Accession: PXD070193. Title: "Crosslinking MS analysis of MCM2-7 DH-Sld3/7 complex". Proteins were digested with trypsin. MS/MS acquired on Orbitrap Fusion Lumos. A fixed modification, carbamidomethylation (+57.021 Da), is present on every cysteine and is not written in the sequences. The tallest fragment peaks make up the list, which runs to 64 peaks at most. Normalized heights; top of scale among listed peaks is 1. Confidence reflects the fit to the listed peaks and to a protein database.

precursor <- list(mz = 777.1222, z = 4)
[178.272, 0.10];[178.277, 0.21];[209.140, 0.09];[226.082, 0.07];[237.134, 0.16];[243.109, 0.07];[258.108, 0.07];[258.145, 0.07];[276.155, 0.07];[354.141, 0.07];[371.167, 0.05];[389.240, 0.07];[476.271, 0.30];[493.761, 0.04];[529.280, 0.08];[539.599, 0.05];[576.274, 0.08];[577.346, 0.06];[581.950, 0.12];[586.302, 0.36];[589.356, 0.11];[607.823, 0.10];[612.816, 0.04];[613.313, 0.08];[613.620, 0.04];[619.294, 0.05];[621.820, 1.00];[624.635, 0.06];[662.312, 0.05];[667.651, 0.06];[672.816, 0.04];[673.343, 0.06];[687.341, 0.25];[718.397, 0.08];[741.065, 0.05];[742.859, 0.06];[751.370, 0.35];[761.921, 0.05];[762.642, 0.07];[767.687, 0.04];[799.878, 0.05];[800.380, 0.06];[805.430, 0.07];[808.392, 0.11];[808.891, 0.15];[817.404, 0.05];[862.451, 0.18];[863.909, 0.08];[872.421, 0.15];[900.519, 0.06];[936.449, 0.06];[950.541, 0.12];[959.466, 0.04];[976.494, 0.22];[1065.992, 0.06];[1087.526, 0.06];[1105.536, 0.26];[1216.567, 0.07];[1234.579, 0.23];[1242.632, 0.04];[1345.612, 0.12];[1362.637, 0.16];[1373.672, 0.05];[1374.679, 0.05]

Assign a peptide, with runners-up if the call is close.
HVINIHTGNANAMQNQQEENGSEISIEK, probability 99%

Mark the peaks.
276.155 -> y2 | 389.240 -> y3 | 476.271 -> y4 | 589.356 -> y5 | 718.397 -> y6 | 805.430 -> y7 | 862.451 -> y8 | 976.494 -> y9 | 1105.536 -> y10 | 1234.579 -> y11 | 1362.637 -> y12 | 237.134 -> b2 | 577.346 -> b5 | 493.761 -> b9^2 | 529.280 -> b10^2 | 586.302 -> b11^2 | 1242.632 -> b12 | 621.820 -> b12^2 | 1373.672 -> b13 | 687.341 -> b13^2 | 751.370 -> b14^2 | 808.392 -> b15^2 | 872.421 -> b16^2 | 581.950 -> b16^3 | 936.449 -> b17^2 | 624.635 -> b17^3 | 667.651 -> b18^3 | 767.687 -> b21^3 | 258.145 -> y2-H2O | 959.466 -> y9-NH3 | 1087.526 -> y10-H2O | 1216.567 -> y11-H2O | 1345.612 -> y12-NH3 | 672.816 -> y12-H2O^2 | 612.816 -> b12-H2O^2 | 613.313 -> b12-NH3^2 | 742.859 -> b14-NH3^2 | 799.878 -> b15-NH3^2 | 863.909 -> b16-NH3^2 | 209.140 -> a2 | 243.109 -> internal QN | 258.108 -> internal QE | 371.167 -> internal QNQ | 800.380 -> b15-NH3^2 iso1 | 808.891 -> b15^2 iso1 | 1374.679 -> b13 iso1

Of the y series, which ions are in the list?
y2, y3, y4, y5, y6, y7, y8, y9, y10, y11 and y12.

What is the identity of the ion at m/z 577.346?
m/z 577.346 is assigned as b5, that is, the first 5 residues (HVINI), charge 1+.